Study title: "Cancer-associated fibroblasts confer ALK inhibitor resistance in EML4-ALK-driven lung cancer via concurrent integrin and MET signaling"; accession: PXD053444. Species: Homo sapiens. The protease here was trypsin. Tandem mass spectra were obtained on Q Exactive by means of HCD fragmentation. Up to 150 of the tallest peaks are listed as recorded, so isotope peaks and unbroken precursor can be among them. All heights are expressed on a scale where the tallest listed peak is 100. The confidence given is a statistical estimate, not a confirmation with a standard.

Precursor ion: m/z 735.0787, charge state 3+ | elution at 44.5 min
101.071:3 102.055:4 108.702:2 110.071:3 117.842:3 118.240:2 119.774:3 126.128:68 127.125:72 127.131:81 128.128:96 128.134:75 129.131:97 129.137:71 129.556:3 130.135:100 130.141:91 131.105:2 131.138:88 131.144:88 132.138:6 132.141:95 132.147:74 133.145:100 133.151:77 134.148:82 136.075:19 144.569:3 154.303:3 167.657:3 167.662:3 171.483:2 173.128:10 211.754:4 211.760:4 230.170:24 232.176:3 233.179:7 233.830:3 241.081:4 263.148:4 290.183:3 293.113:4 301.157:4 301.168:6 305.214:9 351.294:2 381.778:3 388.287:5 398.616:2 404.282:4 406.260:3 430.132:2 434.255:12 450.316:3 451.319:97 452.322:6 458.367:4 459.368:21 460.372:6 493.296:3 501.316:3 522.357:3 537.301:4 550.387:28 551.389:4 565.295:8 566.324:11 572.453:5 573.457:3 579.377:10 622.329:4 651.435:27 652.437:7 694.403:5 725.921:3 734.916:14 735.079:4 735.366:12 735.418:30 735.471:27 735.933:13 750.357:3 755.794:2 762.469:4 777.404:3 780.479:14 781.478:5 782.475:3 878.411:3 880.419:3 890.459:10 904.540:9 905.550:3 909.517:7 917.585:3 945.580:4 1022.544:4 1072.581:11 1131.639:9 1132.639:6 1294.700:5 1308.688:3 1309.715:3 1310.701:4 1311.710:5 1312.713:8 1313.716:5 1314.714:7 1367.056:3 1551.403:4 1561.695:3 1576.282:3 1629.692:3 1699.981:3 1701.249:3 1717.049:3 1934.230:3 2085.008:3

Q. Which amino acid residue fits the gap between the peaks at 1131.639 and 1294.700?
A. With a residue mass of 163.063, tyrosine (Y) matches the gap of 163.061.

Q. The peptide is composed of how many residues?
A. 14 residues.

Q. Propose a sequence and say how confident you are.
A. [TMTpro]-VRQASVADYEETVK[TMTpro] (confident)

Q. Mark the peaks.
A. y(1)+ at 451.319, y(2)+ at 550.387, y(3)+ at 651.435, y(4)+ at 780.479, y(5)+ at 909.517, y(6)+ at 1072.581, b(1)+ at 404.282, b(6)+ at 945.580, b(8)+ at 1131.639, b(8)++ at 566.324, b(9)+ at 1294.700, y(4)-H2O+ at 762.469, a(6)+ at 917.585, precursor+++ at 735.079, internal YE at 293.113, imm. Q at 101.071, imm. E at 102.055, imm. Y at 136.075, tag ion at 305.214, tag reporter at 126.128, tag reporter at 127.125, tag reporter at 127.131, tag reporter at 128.128, tag reporter at 128.134, tag reporter at 129.131, tag reporter at 129.137, tag reporter at 130.135, tag reporter at 130.141, tag reporter at 131.138, tag reporter at 131.144, tag reporter at 132.138, tag reporter at 132.141, tag reporter at 132.147, tag reporter at 133.145, tag reporter at 133.151, tag reporter at 134.148, y(1)+ isotope at 452.322, y(2)+ isotope at 551.389, y(3)+ isotope at 652.437, y(4)+ isotope at 781.478, y(4)+ 2nd isotope at 782.475, b(8)+ isotope at 1132.639

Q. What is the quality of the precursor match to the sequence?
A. We calculate m/z 735.0787, so the error is +0.1 ppm.

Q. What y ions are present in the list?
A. y1, y2, y3, y4, y5 and y6.

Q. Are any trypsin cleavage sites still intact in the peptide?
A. 1 skipped, after R2.